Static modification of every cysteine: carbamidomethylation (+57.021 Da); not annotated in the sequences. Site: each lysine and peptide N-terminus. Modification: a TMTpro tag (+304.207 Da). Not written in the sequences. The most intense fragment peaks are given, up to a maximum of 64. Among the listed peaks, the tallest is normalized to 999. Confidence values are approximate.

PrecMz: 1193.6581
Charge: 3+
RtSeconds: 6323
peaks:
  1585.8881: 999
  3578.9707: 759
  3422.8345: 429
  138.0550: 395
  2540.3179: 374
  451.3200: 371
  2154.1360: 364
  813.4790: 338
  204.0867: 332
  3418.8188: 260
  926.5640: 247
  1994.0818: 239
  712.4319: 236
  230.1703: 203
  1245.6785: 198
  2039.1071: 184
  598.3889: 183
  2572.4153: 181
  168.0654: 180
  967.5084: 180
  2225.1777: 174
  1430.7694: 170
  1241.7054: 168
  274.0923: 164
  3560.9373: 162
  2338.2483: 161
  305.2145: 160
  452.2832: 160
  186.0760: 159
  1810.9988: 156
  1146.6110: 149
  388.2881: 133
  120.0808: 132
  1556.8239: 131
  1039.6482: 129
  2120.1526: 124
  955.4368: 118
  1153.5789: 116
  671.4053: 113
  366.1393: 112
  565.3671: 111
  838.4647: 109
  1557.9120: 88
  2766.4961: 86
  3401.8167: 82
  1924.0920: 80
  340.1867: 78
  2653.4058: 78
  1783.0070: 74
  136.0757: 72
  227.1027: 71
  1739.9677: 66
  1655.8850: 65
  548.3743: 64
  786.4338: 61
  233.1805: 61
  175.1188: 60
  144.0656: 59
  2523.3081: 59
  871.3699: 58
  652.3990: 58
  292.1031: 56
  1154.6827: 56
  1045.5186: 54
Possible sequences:
- FLSGEEWKPGALDDALSDILTNFK (prob. 0.99)
Mods: only the fixed ones
Molecular formula: C146[13C]21H259N31[15N]6O48
Backbone bonds with an ion: 21 of 23
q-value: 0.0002
Measured neutral mass: 3577.952 Da
Fragment matches:
1585.8881,b8
3578.9707,precursor
2540.3179,b18
451.3200,y1
2154.1360,b14
813.4790,y4
926.5640,y5
1994.0818,y16
712.4319,y3
2039.1071,b13
598.3889,y2
967.5084,b6
2225.1777,b15
1241.7054,y8
2338.2483,b16
305.2145,tag ion
452.2832,b1
1810.9988,b11
120.0808,Imm-F
1039.6482,y6
1153.5789,b7
565.3671,b2
838.4647,b5
2766.4961,b20
1924.0920,b12
2653.4058,b19
1783.0070,a11
1739.9677,b10
1655.8850,y12
2523.3081,b18-NH3
652.3990,b3
1154.6827,y7

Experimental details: Derived from Rattus norvegicus. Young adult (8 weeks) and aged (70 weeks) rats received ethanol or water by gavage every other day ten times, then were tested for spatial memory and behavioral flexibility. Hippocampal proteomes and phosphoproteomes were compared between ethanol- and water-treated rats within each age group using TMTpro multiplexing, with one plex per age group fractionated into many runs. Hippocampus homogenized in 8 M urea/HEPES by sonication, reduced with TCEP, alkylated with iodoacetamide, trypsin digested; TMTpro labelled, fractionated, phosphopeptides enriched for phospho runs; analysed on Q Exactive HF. Recorded for this sample: material: hippocampus; time: young adult (8 weeks old at start); tmt mix: ethanol gavage and water gavage rats; fraction: 13. Proteins were subjected to digestion with trypsin. Mass spectrometer: Q Exactive HF.